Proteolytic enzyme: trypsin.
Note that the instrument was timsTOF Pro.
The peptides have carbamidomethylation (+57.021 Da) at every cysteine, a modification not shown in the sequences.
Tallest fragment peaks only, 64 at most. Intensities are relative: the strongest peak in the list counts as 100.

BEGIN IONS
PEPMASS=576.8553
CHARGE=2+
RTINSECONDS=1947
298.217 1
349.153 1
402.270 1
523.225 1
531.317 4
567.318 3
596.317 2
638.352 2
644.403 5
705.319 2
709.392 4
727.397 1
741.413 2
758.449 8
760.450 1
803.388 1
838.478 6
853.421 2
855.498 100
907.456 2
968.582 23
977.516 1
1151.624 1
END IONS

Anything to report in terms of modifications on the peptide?
None.

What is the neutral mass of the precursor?
Take the m/z, subtract 1.00728, multiply what remains by 2, and you get 1151.696 Da.

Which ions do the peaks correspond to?
402.270 [y4]; 531.317 [y5 +E]; 644.403 [y6 +L]; 758.449 [y7 +N]; 855.498 [y8 +P]; 968.582 [y9 +L]; 298.217 [b3 +ALL]; 741.413 [y7-17]; 838.478 [y8-17]; 567.318 [internal PNLEL]; 638.352 [internal PNLELA]

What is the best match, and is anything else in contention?
ALLPNLELAAK, 99%